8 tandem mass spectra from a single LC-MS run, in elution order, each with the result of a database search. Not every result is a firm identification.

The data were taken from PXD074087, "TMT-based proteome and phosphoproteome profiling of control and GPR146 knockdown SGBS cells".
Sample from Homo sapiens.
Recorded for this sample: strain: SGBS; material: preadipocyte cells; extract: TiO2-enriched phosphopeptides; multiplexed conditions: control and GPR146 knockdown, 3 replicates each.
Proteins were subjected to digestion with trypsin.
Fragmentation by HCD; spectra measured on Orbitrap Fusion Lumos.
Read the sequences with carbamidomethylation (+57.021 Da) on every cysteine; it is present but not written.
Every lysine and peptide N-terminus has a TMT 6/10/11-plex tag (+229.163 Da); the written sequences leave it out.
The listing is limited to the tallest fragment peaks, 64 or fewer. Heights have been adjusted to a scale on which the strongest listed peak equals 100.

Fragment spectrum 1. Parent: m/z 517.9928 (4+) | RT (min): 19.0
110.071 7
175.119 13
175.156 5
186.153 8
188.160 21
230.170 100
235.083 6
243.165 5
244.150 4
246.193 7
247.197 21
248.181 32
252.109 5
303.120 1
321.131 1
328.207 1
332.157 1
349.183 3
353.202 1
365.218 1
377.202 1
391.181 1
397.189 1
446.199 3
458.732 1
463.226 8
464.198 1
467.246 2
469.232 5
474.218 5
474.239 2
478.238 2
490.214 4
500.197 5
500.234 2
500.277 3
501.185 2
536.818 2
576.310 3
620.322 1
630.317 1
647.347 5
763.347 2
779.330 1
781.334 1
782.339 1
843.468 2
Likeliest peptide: NHSGS(ph)RT(ph)PPVALNSSR - 40%; alternatively NHS(ph)GSRT(ph)PPVALNSSR - 35%; alternatively NHS(ph)GS(ph)RTPPVALNSSR - 10%
The site of the modification is ambiguous.
Protein: Serine/arginine repetitive matrix protein 2 (SRRM2, Q9UQ35); Species: Homo sapiens
Fragment assignments, assuming the first:
110.071 → imm. H
175.119 → y1
230.170 → cleaved tag
332.157 → y3-NH3
349.183 → y3
446.199 → y4-NH3
463.226 → y4
576.310 → y5
630.317 → y6-NH3
647.347 → y6
843.468 → y8

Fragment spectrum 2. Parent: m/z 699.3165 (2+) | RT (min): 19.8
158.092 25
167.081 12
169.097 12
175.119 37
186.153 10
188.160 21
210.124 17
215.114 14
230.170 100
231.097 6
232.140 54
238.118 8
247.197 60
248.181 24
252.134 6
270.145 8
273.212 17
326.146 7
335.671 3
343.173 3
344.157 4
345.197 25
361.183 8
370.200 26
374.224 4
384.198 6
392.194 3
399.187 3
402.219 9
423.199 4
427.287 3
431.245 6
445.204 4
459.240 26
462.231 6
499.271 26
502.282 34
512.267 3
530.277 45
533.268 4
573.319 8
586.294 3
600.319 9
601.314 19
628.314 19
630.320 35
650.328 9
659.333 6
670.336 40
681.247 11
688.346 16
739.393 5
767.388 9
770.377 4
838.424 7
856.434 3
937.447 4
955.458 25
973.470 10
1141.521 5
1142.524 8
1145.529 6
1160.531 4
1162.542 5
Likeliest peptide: DGGAAS(ph)PATEGR - 99%
Backbone bonds with an ion: 11 of 11; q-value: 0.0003; Protein: CLIP-associating protein 1 (CLASP1, Q7Z460); Species: Homo sapiens; Residues the ladder does not order: none
Fragment assignments:
158.092 → y1-NH3
169.097 → internal PA
175.119 → y1
215.114 → y2-NH3
230.170 → cleaved tag
231.097 → internal TE
232.140 → y2
252.134 → internal PAT-H2O
270.145 → internal PAT
343.173 → y3-H2O
344.157 → y3-NH3
345.197 → b1
361.183 → y3
374.224 → a2
399.187 → internal PATE
402.219 → b2
431.245 → a3
445.204 → y4-NH3
459.240 → b3
462.231 → y4
502.282 → a4
512.267 → b4-H2O
530.277 → b4
533.268 → y5
573.319 → a5
601.314 → b5
630.320 → y6
650.328 → prec-H3PO4 2+
670.336 → b6-H3PO4
767.388 → b7-H3PO4
770.377 → y8-H3PO4
838.424 → b8-H3PO4
955.458 → y11-H3PO4

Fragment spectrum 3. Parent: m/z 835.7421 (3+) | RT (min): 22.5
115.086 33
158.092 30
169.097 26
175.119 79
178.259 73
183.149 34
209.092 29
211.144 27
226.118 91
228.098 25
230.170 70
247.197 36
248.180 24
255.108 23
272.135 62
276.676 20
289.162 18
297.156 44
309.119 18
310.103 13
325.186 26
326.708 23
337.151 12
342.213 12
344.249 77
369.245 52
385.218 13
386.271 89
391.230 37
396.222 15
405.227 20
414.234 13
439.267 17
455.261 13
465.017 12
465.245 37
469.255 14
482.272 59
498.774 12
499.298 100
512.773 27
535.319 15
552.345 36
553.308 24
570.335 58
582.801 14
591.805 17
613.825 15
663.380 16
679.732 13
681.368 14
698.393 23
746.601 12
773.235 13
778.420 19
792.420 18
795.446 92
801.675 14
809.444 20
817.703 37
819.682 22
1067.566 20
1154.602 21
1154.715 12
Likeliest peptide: RPS(ph)QEQSASASSGQPQAPLNR - 99%
Backbone bonds with an ion: 8 of 20; Protein: FK506-binding protein 15 (FKBP15, Q5T1M5); Species: Homo sapiens; Residues the ladder does not order: P2-S11, S12-Q14, P18-L19
Fragment assignments:
158.092 → y1-NH3
169.097 → internal AP
175.119 → y1
183.149 → internal PL-CO
211.144 → internal PL
226.118 → internal QP
230.170 → cleaved tag
272.135 → y2-NH3
276.676 → b3-H3PO4 2+
289.162 → y2
297.156 → internal PQA
325.186 → internal PLN
385.218 → y3-NH3
386.271 → b1
396.222 → internal APLN
405.227 → b5-H3PO4 2+
469.255 → b6-H3PO4 2+
482.272 → y4-NH3
499.298 → y4
512.773 → b7-H3PO4 2+
552.345 → b3-H3PO4
553.308 → y5-NH3
570.335 → y5
591.805 → b9-H3PO4 2+
681.368 → y6-NH3
698.393 → y6
778.420 → y7-NH3
795.446 → y7
809.444 → b5-H3PO4
1067.566 → y10

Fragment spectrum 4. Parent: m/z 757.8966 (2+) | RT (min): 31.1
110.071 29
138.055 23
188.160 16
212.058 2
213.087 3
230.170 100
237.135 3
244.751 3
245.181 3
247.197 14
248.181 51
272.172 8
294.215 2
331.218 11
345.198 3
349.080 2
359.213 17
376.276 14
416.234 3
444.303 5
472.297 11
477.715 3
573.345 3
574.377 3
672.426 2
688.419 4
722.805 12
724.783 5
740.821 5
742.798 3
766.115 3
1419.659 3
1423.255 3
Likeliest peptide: ELTS(ph)SGGPTK - 55%; alternatively ELTSS(ph)GGPTK - 40%
The site of the modification is ambiguous.
Protein: Nucleoporin SEH1 (SEH1L, Q96EE3); Species: Homo sapiens
Fragment assignments, assuming the first:
230.170 → cleaved tag
331.218 → a1
359.213 → b1
376.276 → y1
444.303 → a2
472.297 → b2
573.345 → b3
574.377 → y3
688.419 → y5

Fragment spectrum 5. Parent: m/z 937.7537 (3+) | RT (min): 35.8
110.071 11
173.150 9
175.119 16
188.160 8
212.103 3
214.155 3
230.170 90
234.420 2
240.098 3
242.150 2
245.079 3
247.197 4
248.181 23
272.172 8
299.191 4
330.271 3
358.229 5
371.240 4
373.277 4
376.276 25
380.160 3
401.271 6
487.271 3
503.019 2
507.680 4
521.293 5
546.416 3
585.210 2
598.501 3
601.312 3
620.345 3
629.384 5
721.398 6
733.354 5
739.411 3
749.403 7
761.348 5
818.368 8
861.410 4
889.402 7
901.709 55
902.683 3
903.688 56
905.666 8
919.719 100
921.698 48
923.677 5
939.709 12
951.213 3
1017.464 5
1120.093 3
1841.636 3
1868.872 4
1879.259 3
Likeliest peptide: QENCGAQQVPAGPGTS(ph)T(ph)PPSSPVR - 30%; alternatively QENCGAQQVPAGPGTST(ph)PPSS(ph)PVR - 20%; alternatively QENCGAQQVPAGPGT(ph)ST(ph)PPSSPVR - 15%; alternatively QENCGAQQVPAGPGTS(ph)TPPSS(ph)PVR - 5%
The site of the modification is ambiguous.
Fragment assignments, assuming the first:
175.119 → y1
230.170 → cleaved tag
358.229 → b1
371.240 → y3
487.271 → b2
601.312 → b3
721.398 → y7-H2O
733.354 → a4
739.411 → y7
761.348 → b4
818.368 → b5
861.410 → a6
889.402 → b6
1017.464 → b7

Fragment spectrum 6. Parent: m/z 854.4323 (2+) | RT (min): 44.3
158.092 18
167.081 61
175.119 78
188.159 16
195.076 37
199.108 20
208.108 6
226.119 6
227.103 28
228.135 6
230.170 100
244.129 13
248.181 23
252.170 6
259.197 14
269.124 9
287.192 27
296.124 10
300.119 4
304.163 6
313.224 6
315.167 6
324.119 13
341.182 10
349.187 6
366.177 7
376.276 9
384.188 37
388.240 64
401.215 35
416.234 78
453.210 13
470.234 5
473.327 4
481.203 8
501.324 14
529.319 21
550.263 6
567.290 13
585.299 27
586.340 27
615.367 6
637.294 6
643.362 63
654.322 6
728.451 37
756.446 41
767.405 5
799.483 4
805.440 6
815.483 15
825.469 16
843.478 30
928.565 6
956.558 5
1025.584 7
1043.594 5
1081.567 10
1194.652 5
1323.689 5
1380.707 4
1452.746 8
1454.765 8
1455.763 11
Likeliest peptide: GEIGGLSLSPS(ph)PER - 65%; alternatively GEIGGLSLS(ph)PSPER - 35%
The site of the modification is ambiguous.
Protein: Scavenger receptor class F member 2 (SCARF2, Q96GP6); Species: Homo sapiens
Fragment assignments, assuming the first:
158.092 → y1-NH3
175.119 → y1
199.108 → internal PE-CO
227.103 → internal PE
228.135 → internal IGG
230.170 → cleaved tag
259.197 → a1
287.192 → b1
304.163 → y2
315.167 → internal GGLS
384.188 → y3-NH3
388.240 → a2
401.215 → y3
416.234 → b2
470.234 → y4-H3PO4
501.324 → a3
529.319 → b3
567.290 → y5-H3PO4
586.340 → b4
615.367 → a5
643.362 → b5
654.322 → y6-H3PO4
728.451 → a6
756.446 → b6
767.405 → y7-H3PO4
805.440 → prec-H3PO4 2+
815.483 → a7
825.469 → b7-H2O
843.478 → b7
928.565 → a8
956.558 → b8
1025.584 → b9-H2O
1043.594 → b9
1081.567 → y11-H3PO4
1194.652 → y12-H3PO4
1323.689 → y13-H3PO4

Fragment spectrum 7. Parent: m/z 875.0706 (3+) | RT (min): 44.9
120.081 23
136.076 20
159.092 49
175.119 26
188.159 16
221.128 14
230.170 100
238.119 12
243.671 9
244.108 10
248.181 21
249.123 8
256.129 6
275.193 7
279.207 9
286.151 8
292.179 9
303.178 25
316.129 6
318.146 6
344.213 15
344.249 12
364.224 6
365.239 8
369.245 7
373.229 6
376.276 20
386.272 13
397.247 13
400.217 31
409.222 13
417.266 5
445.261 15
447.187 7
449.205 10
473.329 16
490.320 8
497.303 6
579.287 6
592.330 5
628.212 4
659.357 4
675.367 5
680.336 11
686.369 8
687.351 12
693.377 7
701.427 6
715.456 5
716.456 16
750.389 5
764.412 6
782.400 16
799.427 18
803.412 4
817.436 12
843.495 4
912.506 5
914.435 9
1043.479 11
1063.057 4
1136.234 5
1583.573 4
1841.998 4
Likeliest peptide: RQS(ph)TDLPTGWEEAYTFEGAR - 90%
Backbone bonds with an ion: 8 of 19; Protein: Pleckstrin homology domain-containing family A member 5 (PLEKHA5, Q9HAU0); Species: Homo sapiens; Residues the ladder does not order: Q2-D5, L6-E11, A13-Y14, F16-E17, G18-A19
Fragment assignments:
120.081 → imm. F
136.076 → imm. Y
159.092 → imm. W
175.119 → y1
230.170 → cleaved tag
238.119 → internal PTG-H2O
256.129 → internal PTG
286.151 → y3-NH3
292.179 → b3-H3PO4 2+
303.178 → y3
386.272 → b1
400.217 → b5-H3PO4 2+
449.205 → b5 2+
497.303 → b2-NH3
579.287 → y5
680.336 → y6
799.427 → b5-H3PO4
912.506 → b6-H3PO4
914.435 → y8
1043.479 → y9

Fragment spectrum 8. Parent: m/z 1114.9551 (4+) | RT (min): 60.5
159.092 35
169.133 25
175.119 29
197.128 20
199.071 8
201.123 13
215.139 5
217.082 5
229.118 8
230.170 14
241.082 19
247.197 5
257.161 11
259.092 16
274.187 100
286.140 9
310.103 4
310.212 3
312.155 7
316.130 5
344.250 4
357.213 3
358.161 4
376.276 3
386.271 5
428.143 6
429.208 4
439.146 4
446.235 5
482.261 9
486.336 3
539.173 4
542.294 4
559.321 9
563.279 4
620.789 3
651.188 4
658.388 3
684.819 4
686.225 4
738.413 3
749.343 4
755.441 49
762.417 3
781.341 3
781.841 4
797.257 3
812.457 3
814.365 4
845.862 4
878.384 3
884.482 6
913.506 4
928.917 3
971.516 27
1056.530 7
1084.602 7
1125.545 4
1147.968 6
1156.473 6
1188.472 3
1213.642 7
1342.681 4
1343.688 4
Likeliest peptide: RGATM(ox)NEDS(ph)NEEEEES(ph)ENDWEEVEELSEPVLGDVR - 85%; alternatively RGAT(ph)M(ox)NEDSNEEEEES(ph)ENDWEEVEELSEPVLGDVR - 5%
The site of the modification is ambiguous.
Backbone bonds with an ion: 13 of 34; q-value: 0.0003; Protein: DNA repair protein complementing XP-C cells (XPC, Q01831); Species: Homo sapiens; Residues the ladder does not order: G2-M5, N6-V23, G32-D33
Fragment assignments, assuming the first:
159.092 → imm. W
169.133 → internal PV-CO
175.119 → y1
197.128 → internal PV
199.071 → internal SE-H2O
201.123 → internal LS
217.082 → internal SE
229.118 → internal EV
230.170 → cleaved tag
241.082 → internal EE-H2O
257.161 → y2-NH3
259.092 → internal EE
274.187 → y2
286.140 → internal LGD
310.212 → internal PVL
316.130 → internal WE
358.161 → internal EEV
386.271 → b1
429.208 → y4-NH3
446.235 → y4
482.261 → internal PVLGD
486.336 → a3
542.294 → y5-NH3
559.321 → y5
658.388 → y6
738.413 → y7-NH3
755.441 → y7
762.417 → b5
781.341 → b12-H3PO4 2+
781.841 → b12-H3PO4 2+ M+1
812.457 → b6-CH4SO
845.862 → b13-H3PO4 2+
884.482 → y8
971.516 → y9
1056.530 → b8-CH4SO
1084.602 → y10
1213.642 → y11
1342.681 → y12
1343.688 → y12 M+1